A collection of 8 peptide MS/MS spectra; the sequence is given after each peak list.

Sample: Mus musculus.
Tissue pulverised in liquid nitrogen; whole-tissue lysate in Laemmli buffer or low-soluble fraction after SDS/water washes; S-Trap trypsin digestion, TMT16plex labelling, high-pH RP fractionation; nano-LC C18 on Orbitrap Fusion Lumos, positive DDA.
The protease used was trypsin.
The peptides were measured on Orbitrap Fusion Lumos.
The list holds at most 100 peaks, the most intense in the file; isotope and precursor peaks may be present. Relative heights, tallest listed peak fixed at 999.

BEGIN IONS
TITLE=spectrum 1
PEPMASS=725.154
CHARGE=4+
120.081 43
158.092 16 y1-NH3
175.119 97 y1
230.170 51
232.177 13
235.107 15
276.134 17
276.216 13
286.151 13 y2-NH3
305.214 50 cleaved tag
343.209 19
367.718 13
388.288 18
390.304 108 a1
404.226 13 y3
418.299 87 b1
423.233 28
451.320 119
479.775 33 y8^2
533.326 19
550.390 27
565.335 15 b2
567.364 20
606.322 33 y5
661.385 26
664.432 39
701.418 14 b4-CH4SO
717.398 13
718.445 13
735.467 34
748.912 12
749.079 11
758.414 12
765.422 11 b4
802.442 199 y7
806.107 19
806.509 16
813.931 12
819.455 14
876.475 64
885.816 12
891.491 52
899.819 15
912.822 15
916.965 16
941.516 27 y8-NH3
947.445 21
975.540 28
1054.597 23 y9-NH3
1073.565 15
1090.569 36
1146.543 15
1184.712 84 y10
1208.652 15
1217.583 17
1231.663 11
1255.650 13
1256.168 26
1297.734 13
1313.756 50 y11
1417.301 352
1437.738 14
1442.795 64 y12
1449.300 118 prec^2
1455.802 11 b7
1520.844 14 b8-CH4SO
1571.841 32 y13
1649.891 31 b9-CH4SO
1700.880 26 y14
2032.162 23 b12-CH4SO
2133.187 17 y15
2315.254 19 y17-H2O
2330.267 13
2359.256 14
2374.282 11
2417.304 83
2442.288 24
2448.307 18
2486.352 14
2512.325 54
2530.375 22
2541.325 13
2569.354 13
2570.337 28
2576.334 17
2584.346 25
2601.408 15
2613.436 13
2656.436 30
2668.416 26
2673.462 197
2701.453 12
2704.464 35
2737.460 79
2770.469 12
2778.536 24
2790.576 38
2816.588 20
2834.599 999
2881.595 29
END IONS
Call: [+304.2071]-IM[+15.9949]AEK[+304.2071]EEEELLRPVTTTQR (99%)
Modifications: a TMTpro tag on the N-terminus, oxidation on M2 and a TMTpro tag on K5
Molecular formula: C112[13C]14H215N29[15N]4O41S
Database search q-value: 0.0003
Protein: Titin (Ttn, A2ASS6)
Protein positions: 33985-34003
Protein's organism: Mus musculus
Precursor neutral mass: 2896.587 Da
Order not fixed by the main ion series: A3-E4, P13-V14, T17-Q18

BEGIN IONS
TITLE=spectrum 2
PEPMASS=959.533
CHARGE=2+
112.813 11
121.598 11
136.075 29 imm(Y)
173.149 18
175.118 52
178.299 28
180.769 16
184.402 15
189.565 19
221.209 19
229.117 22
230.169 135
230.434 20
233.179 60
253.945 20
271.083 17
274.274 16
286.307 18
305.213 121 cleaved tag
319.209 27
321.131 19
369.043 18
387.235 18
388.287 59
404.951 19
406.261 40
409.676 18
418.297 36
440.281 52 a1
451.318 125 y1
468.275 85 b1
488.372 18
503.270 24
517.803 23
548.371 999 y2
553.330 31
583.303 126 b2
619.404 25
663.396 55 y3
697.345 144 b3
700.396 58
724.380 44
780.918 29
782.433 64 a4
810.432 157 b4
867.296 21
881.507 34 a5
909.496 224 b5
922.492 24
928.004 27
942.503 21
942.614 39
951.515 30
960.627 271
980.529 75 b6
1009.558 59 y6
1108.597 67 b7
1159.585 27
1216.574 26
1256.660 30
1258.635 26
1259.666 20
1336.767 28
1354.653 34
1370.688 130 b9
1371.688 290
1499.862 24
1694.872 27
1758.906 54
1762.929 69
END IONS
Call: [+304.2071]-YDNLVAQFDPK[+304.2071] (99%)
Modifications: a TMTpro tag on the N-terminus and a TMTpro tag on K11
Molecular formula: C76[13C]14H138N16[15N]4O25
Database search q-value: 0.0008
Protein: Histidine--tRNA ligase, mitochondrial (Hars2, Q99KK9)
Protein positions: 363-373
Protein's organism: Mus musculus
Precursor neutral mass: 1917.051 Da
Order not fixed by the main ion series: none

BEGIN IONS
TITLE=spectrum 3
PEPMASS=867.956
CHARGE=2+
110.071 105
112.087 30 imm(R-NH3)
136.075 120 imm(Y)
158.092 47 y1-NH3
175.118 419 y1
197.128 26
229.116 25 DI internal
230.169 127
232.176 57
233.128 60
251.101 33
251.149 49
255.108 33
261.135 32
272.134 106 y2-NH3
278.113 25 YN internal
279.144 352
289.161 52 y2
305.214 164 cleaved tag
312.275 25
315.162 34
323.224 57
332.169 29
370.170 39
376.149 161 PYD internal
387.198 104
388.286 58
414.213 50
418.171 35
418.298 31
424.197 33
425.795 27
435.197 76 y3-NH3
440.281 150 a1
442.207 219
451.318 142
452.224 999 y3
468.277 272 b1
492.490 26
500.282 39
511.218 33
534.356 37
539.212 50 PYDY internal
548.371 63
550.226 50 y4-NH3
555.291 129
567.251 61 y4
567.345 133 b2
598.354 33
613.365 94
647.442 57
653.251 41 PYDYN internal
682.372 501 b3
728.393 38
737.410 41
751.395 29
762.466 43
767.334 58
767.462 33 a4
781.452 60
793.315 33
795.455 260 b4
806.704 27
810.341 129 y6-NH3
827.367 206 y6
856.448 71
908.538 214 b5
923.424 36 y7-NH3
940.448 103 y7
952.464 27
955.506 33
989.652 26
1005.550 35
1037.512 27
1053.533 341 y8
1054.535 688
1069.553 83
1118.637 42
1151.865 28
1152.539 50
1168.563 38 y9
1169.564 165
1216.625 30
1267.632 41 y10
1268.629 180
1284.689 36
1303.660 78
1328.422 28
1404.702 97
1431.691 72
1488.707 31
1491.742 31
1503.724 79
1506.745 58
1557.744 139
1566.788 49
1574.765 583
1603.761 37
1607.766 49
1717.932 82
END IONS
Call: [+304.2071]-YVDILPYDYNR (99%)
Modifications: a TMTpro tag on the N-terminus
Molecular formula: C75[13C]7H120N16[15N]2O23
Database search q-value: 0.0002
Precursor neutral mass: 1733.897 Da
Order not fixed by the main ion series: P6-Y7

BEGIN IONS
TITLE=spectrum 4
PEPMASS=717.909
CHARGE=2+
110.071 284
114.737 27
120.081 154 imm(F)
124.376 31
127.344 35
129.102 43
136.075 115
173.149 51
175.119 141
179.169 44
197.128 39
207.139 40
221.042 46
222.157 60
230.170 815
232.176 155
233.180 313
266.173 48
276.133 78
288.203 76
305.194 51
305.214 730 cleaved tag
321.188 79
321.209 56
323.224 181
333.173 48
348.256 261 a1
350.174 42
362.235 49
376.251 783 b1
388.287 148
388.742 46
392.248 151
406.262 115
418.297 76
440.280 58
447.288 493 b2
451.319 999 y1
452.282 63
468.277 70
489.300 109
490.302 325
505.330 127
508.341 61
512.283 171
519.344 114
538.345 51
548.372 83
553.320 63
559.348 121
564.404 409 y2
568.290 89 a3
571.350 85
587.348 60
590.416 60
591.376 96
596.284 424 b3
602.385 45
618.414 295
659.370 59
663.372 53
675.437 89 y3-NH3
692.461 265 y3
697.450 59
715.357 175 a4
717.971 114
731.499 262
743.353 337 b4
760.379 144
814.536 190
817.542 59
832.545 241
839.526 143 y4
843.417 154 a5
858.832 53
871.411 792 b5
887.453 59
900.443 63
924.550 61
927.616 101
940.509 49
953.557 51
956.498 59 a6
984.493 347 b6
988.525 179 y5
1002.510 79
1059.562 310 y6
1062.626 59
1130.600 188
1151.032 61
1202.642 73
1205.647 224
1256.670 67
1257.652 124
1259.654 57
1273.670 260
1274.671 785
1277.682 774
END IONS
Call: [+304.2071]-AAC[+45.9877]FQLK[+304.2071] (90%)
Precursor neutral mass: 1433.803 Da

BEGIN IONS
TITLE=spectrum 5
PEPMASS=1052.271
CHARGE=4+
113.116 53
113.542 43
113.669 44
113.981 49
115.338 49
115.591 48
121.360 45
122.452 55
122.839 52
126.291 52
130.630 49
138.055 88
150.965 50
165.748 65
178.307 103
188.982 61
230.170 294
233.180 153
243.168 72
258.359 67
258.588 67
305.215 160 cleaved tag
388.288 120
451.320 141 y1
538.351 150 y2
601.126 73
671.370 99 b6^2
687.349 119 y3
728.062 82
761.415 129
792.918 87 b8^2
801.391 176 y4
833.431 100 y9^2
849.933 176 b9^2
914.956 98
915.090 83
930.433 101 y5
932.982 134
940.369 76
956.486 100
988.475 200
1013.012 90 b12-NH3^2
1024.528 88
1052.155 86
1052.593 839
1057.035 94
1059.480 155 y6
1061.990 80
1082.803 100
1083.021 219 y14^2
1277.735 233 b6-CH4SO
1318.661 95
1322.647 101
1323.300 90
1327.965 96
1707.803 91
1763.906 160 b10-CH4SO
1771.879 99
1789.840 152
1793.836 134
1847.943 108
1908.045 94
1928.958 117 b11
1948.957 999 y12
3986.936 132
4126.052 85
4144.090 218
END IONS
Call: [+304.2071]-M[+15.9949]K[+304.2071]VENDENNETLSEPGESSK[+304.2071]EENC[+45.9877]SK[+304.2071] (90%)
Protein: Swi5-dependent recombination DNA repair protein 1 homolog (Sfr1, Q8BP27)
Protein positions: 151-176
Protein's organism: Mus musculus
Precursor neutral mass: 4205.055 Da

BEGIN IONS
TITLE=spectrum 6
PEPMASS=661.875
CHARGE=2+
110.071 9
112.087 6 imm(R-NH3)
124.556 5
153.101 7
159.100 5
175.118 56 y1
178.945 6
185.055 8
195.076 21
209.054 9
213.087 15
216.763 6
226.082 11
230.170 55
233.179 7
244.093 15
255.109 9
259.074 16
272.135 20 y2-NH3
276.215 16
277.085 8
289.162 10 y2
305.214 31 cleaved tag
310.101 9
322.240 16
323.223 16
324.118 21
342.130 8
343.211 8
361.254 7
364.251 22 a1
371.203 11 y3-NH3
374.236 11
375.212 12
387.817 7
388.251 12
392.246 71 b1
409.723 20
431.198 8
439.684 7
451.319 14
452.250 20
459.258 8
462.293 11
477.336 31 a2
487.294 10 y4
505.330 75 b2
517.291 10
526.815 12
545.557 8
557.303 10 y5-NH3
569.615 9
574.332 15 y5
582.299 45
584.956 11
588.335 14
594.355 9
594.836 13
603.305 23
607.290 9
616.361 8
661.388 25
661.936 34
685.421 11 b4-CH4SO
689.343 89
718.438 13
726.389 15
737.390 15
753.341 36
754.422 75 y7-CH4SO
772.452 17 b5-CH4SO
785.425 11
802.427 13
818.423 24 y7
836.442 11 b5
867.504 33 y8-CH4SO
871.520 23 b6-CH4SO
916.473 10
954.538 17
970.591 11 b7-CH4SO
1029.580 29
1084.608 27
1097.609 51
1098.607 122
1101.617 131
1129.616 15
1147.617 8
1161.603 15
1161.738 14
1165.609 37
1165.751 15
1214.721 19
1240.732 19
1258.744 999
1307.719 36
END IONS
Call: [+304.2071]-SLPM[+15.9949]SVVNR (90%)
Modifications: a TMTpro tag on the N-terminus and oxidation on M4
Molecular formula: C50[13C]7H100N14[15N]2O17S
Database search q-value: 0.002
Protein: Ferrochelatase, mitochondrial (Fech, P22315)
Protein positions: 263-271
Protein's organism: Mus musculus
Precursor neutral mass: 1321.735 Da
Order not fixed by the main ion series: P3-M4

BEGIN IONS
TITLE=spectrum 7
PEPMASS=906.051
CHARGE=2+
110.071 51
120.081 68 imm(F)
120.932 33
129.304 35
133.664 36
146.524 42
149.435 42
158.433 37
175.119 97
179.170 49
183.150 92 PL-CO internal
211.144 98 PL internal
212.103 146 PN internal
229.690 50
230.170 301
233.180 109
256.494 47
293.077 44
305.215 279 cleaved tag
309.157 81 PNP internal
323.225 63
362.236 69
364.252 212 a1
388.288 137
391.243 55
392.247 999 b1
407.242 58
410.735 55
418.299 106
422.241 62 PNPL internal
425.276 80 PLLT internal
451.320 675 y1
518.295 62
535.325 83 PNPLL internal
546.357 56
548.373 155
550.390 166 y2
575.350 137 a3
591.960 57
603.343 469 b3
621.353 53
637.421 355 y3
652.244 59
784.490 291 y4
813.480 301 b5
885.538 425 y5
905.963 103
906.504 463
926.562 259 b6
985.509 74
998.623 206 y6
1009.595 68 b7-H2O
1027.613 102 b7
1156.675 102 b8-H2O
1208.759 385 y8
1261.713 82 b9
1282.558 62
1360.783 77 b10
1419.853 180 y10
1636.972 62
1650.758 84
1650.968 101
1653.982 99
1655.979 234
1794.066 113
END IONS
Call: [+304.2071]-SPNPLLTFSVK[+304.2071] (99%)
Modifications: a TMTpro tag on the N-terminus and a TMTpro tag on K11
Molecular formula: C72[13C]14H141N15[15N]4O22
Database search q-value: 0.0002
Protein: Pleckstrin homology-like domain family B member 2 (Phldb2, Q8K1N2)
Protein positions: 1204-1214
Protein's organism: Mus musculus
Precursor neutral mass: 1810.087 Da
Order not fixed by the main ion series: P2-N3, P4-L5

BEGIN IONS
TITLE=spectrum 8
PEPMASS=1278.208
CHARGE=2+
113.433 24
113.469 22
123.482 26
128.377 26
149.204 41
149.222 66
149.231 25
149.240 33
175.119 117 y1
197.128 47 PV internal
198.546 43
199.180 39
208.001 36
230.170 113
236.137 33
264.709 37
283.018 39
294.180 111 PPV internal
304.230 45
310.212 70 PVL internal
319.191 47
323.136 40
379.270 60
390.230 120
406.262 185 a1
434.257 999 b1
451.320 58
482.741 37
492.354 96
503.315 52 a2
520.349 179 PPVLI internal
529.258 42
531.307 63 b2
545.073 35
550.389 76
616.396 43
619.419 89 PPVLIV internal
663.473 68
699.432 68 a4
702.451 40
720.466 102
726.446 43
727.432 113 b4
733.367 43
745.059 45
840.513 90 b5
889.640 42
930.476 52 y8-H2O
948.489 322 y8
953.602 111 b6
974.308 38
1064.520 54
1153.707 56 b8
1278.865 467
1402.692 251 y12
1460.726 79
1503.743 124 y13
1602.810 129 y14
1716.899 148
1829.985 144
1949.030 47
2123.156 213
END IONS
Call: [+304.2071]-EPPVLIVTPLEDQQVFVGDR (90%)
Modifications: a TMTpro tag on the N-terminus
Molecular formula: C110[13C]7H188N26[15N]2O35
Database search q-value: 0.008
Protein: Myosin-binding protein C, fast-type (Mybpc2, Q5XKE0)
Protein positions: 338-357
Protein's organism: Mus musculus
Precursor neutral mass: 2554.401 Da
Order not fixed by the main ion series: P3-V4, P9-D12, Q13-D19